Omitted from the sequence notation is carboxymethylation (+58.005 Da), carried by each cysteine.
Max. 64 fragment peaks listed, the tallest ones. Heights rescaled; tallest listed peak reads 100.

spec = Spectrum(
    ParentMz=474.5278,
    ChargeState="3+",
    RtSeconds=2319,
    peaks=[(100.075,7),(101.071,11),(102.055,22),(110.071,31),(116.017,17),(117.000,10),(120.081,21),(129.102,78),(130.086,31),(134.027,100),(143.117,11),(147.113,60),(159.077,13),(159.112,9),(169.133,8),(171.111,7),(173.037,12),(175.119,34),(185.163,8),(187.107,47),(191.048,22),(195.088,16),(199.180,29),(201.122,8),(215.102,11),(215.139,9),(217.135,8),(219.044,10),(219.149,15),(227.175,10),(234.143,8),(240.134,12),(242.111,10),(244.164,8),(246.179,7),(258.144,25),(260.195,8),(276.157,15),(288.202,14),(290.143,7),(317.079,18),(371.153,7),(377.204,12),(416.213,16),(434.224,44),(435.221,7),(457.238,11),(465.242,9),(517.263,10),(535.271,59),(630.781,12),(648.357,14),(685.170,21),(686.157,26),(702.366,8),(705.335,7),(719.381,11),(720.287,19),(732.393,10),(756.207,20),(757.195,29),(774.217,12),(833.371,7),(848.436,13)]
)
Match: CGCGHEALTGTEK (0.99)
Mass error: +1.2 ppm
Bonds covered: 9 of 12
Neutral mass: 1420.562 Da
Specificity: one end was not made by the enzyme
Order not fixed by the main ion series: C3-H5, E6-A7
Marked peaks:
| m/z | ion |
|---|---|
| 102.055 | Imm-E |
| 110.071 | Imm-H |
| 129.102 | y(1)-H2O+ |
| 130.086 | y(1)-NH3+ |
| 134.027 | a(1)+ |
| 147.113 | y(1)+ |
| 159.077 | internal-TG |
| 191.048 | a(2)+ |
| 195.088 | internal-GH |
| 215.139 | internal-LT |
| 219.044 | b(2)+ |
| 258.144 | y(2)-H2O+ |
| 276.157 | y(2)+ |
| 377.204 | y(3)+ |
| 416.213 | y(4)-H2O+ |
| 434.224 | y(4)+ |
| 517.263 | y(5)-H2O+ |
| 535.271 | y(5)+ |
| 630.781 | y(12)++ |
| 648.357 | y(6)+ |
| 685.170 | b(6)-H2O+ |
| 702.366 | y(7)-NH3+ |
| 756.207 | b(7)-H2O+ |
| 774.217 | b(7)+ |
| 848.436 | y(8)+ |

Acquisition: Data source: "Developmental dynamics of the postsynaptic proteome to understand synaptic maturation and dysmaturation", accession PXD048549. The study covers Callithrix jacchus and Mus musculus. Sample conditions: health: normal; time: adult; extract: postsynaptic density fraction. Enzymatic digestion was performed using trypsin. MS instrument: Q Exactive HF-X | fragmentation: HCD.